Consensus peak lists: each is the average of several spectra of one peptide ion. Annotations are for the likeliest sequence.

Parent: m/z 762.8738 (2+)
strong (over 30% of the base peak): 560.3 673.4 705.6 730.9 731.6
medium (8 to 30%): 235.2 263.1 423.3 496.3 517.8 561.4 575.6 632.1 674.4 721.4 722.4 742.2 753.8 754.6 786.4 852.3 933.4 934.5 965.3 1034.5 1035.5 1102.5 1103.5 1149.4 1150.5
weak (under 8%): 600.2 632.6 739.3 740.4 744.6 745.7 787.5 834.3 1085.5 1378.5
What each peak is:
y3 +M(ox)EK: 423.3
y4 +H: 560.3
y5 +L: 673.4
y6 +L: 786.4
y7 +F: 933.4
y8 +T: 1034.5
y8^2+: 517.8
y9 +D: 1149.4
y9^2+: 575.6
y10^2+ +I: 632.1
y11^2+ +F: 705.6
b2 +DF: 263.1
b6: 739.3
b7 +L: 852.3
b8 +L: 965.3
b9 +H: 1102.5
b11 +M(ox)E: 1378.5
b6-18: 721.4
b7-18: 834.3
b9-17: 1085.5
a2: 235.2
prec-18^2+: 753.8
y4 iso1: 561.4
y5 iso1: 674.4
y6 iso1: 787.5
y7 iso1: 934.5
y8 iso1: 1035.5
b9 iso1: 1103.5
y9 iso1: 1150.5
Suggested sequence: DFIDTFLLHM(ox)EK
Confidence: 0.99
Chemical formula: C70H105N15O21S
Monoisotopic mass: 1523.7330 Da
Intensity explained: 65%
Protein: Cytochrome P450 2B3 (Cyp2b3, P13107)
Location: 263-274
Species: Rattus norvegicus
Order not shown by the fragments: M10-E11

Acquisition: Species: Rattus norvegicus. MS2 fragmentation method: CID. MS2 resolution: low (0.5 m/z tolerance).